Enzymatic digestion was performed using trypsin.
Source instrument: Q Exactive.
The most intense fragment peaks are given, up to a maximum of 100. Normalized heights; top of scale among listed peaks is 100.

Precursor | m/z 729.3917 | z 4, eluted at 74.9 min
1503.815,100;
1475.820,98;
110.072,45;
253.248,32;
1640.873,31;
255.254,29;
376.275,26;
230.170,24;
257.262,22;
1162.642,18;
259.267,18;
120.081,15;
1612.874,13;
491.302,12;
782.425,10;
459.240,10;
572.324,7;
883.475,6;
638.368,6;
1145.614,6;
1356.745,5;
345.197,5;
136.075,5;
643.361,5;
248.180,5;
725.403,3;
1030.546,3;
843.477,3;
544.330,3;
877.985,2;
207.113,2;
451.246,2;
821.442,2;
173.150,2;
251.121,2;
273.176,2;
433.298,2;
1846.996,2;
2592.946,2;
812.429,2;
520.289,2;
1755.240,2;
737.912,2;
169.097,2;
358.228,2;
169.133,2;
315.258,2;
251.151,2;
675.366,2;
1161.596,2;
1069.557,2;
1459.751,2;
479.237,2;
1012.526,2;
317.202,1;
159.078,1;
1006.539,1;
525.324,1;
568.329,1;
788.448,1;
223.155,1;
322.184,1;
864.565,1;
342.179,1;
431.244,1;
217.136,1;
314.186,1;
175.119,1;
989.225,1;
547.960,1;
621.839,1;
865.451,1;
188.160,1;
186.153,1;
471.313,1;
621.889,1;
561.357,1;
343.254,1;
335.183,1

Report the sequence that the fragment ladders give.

The precursor appears at m/z 729.3917 with charge 4+; its neutral mass is 2913.538 Da.

For the y series, read from the C-terminus and start from water plus a proton (19.018):
y1 376.275: +357.257 = K(+229.16)
y2 491.302: +115.027 = D
y3 638.368: +147.066 = F
y4 725.403: +87.035 = S
y5 782.425: +57.022 = G
y6 883.475: +101.050 = T
y7 1030.546: +147.071 = F
Remainder from the last y ion to MH+: 1884.00 = a gap (residues unknown)

b ladder, starting at 1.007 for a proton, read from the N-terminus:
b1 345.197: +344.190 = D with the terminal +229.16
b2 459.240: +114.043 = N
b3 572.324: +113.084 = L/I
b4 643.361: +71.037 = A
b6 843.477: +200.116 = possibly L/I + S, or T + V
b7 1006.539: +163.062 = Y
b8 1162.642: +156.103 = R
b10 1356.745: +194.103 = perhaps P + P
b11 1503.815: +147.070 = F
b12 1640.873: +137.058 = H

Between the cleavages of b 1640.873 and y 1030.546, by the precursor mass: 244.13 = possibly F + P, or L/I + M

These steps get as far as [+229.1629]-DNLA[200.116 Da]YR[194.103 Da]FH[244.13 Da]FTGSFDK[+229.1629], leaving the gaps open. L stands for leucine or isoleucine, which have the same mass.

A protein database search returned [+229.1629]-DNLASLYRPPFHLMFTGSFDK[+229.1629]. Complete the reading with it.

SL accounts for the 200.116 gap (calc. 200.116).
PP accounts for the 194.103 gap (calc. 194.106).
LM accounts for the 244.13 gap (calc. 244.125).
Its calculated mass is 2913.525 Da, and the precursor gives 2913.538.

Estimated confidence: near certain
Peak labels: b11 = 1503.82, a11 = 1475.82, imm(H) = 110.07, b12 = 1640.87, y1 = 376.28, whole tag = 230.17, b8 = 1162.64, imm(F) = 120.08, a12 = 1612.87, y2 = 491.30, y5 = 782.43, b2 = 459.24, b3 = 572.32, y6 = 883.48, y3 = 638.37, b8-NH3 = 1145.61, b10 = 1356.75, b1 = 345.20, imm(Y) = 136.08, b4 = 643.36, y4 = 725.40, y7 = 1030.55, b6 = 843.48, a3 = 544.33, b12-NH3^2+ = 812.43, internal SLYR = 520.29, internal HL = 251.15, internal PPFH = 479.24, y7-H2O = 1012.53, a1 = 317.20, internal AS = 159.08, b7 = 1006.54, internal HL-CO = 223.16, internal PPF = 342.18, a2 = 431.24, b9-NH3^2+ = 621.84